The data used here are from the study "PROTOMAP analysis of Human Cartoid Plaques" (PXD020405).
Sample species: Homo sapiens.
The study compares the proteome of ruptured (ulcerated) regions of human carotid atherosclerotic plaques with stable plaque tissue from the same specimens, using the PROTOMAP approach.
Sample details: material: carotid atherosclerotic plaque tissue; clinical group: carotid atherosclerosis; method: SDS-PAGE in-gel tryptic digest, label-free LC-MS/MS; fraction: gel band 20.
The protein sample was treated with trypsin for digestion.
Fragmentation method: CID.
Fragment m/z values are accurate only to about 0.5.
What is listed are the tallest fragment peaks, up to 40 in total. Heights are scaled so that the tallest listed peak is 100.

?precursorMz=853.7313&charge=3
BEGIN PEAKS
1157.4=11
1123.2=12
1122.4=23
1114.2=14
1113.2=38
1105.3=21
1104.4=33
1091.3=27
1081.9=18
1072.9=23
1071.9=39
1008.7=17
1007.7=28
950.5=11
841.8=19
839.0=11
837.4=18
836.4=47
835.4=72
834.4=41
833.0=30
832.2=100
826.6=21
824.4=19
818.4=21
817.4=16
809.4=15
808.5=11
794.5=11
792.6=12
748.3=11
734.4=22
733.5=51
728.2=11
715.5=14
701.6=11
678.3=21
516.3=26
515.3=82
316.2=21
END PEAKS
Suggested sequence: ARPPQEDM(ox)TDREQLTNDKTPEA picked at isotope +1
Posterior probability: 40%
Next best: anything else [60%]
Fragment ions: y3 = 316.2 | y12^2+ = 701.6 | b7 = 794.5 | y14^2+ = 809.4 | b17^2+ = 1007.7 | b18^2+ = 1071.9 | b19-H2O^2+ = 1113.2 | b19^2+ = 1122.4